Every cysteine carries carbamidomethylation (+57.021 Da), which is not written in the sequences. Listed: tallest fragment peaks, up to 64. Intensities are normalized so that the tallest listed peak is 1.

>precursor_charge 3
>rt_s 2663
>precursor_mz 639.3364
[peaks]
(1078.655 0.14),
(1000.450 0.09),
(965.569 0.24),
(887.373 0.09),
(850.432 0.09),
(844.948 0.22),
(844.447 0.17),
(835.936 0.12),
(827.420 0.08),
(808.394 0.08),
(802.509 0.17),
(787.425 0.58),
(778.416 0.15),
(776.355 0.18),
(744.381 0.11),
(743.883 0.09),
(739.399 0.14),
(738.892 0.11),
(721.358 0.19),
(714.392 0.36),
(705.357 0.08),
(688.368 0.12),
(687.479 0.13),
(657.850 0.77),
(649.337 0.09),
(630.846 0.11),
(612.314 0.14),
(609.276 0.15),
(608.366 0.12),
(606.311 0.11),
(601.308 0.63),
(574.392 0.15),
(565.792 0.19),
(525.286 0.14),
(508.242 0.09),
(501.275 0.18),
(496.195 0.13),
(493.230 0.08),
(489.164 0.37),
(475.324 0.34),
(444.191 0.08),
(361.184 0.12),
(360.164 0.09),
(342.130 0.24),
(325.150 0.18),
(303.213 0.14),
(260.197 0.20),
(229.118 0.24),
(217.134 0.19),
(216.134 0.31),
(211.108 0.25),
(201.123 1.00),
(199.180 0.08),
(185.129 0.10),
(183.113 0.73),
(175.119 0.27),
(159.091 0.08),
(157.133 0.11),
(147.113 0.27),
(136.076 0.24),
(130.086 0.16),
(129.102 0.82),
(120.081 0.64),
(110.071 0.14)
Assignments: 147.113 y(1); 260.197 y(2); 475.324 y(4); 574.392 y(5); 687.479 y(6); 802.509 y(7); 965.569 y(8); 1078.655 y(9); 608.366 y(10)^2; 688.368 y(11)^2; 738.892 y(12)^2; 787.425 y(13)^2; 525.286 y(13)^3; 844.447 y(14)^2; 229.118 b(2); 129.102 y(1)-18; 130.086 y(1)-17; 778.416 y(13)-18^2; 835.936 y(14)-17^2; 211.108 b(2)-18; 325.150 b(3)-18; 201.123 a(2); 496.195 PTCH internal; 110.071 imm(H); 136.076 imm(Y); 739.399 y(12)^2+i; 844.948 y(14)^2+i
Top candidate: EVNPTCHLYDLVSKLK, probability 0.99
Elemental formula: C85H138N22O26S; Calculated monoisotopic mass: 1914.9873 Da; Precursor mass error: +0.0 ppm; Backbone bonds with an ion: 13 of 15; Observed mass: 1914.987 Da; Order not shown by the fragments: E1-V2, S13-K14

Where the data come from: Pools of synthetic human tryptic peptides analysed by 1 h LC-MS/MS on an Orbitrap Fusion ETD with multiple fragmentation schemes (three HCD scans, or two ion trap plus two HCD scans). Sample conditions: run type: standard. The spectra were recorded with HCD fragmentation. Source: synthetic peptides.